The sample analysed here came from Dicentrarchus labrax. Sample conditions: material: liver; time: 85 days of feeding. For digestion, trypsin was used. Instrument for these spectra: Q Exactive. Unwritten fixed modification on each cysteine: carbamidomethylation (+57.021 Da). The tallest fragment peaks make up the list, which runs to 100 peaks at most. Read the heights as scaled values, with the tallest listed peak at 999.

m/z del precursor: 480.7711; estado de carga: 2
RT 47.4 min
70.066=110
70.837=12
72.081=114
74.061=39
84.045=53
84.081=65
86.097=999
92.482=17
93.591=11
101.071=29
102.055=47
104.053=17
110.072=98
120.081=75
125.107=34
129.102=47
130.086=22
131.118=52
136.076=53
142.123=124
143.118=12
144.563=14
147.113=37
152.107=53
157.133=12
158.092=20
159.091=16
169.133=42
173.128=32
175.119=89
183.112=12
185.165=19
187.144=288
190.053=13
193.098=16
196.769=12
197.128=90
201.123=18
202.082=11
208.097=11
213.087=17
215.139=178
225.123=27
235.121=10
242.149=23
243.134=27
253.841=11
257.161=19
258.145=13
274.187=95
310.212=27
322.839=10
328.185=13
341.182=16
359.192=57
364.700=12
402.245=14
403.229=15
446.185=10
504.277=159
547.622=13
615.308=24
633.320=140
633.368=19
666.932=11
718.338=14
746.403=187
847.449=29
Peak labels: 72.081 is Imm-V | 74.061 is Imm-T | 84.045 is Imm-E-18 | 86.097 is Imm-L/I | 102.055 is Imm-E | 158.092 is y1-17 | 175.119 is y1 | 187.144 is a2 | 197.128 is b2-18 | 215.139 is b2 | 225.123 is LE-18 internal | 243.134 is LE internal | 257.161 is y2-17 | 274.187 is y2 | 310.212 is b3-18 | 364.700 is y6-18^2+ | 403.229 is y3 | 504.277 is y4 | 615.308 is y5-18 | 633.320 is y5 | 746.403 is y6 | 847.449 is y7
Ranking:
  LTLETEVR [99%]
Modified residues: none
Monoisotopic mass: 959.5288 Da
Mass error: -1.2 ppm
Share of listed intensity explained: 67%
Cleavages seen: 7 of 7
Measured neutral mass: 959.528 Da
Stretches of unproven order: none